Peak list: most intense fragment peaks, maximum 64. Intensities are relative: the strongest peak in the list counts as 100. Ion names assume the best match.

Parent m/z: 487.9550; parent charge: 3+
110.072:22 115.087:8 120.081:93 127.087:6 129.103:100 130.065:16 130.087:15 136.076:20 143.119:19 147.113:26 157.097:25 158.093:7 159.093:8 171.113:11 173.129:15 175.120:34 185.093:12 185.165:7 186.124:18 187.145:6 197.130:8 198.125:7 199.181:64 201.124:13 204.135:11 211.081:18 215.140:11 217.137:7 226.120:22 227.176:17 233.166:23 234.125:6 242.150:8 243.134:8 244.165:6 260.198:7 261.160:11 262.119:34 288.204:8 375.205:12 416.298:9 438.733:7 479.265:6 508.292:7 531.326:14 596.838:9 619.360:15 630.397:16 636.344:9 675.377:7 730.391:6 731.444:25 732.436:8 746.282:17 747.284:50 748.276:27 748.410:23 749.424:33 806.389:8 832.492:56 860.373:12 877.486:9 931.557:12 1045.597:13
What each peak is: 175.120 y1 +R, 416.298 y3 +LK, 531.326 y4 +D, 630.397 y5 +V, 731.444 y6 +T, 832.492 y7 +T, 931.557 y8 +V, 1045.597 y9 +N, 596.838 y10++ +F, 157.097 b2 +GV, 158.093 y1-NH3, 129.103 a2, 375.205 IFN internal, 120.081 imm F
Ranked matches: {"GVIFNVTTVDLKR": "firm, 99%"}
Molecular formula: C66H112N18O19 | Backbone bonds with an ion: 10 of 12 | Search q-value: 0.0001 | From protein: Chloride intracellular channel protein 6 (CLIC6, Q96NY7) | Position in protein: 501-513 | Observed mass: 1460.843 Da | Order taken from the database: G1-V2, L11-K12

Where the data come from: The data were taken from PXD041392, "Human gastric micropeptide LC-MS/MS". The sample under study is from Homo sapiens. Proteins were subjected to digestion with trypsin. Precursors were fragmented using HCD; instrument: Orbitrap Fusion Lumos.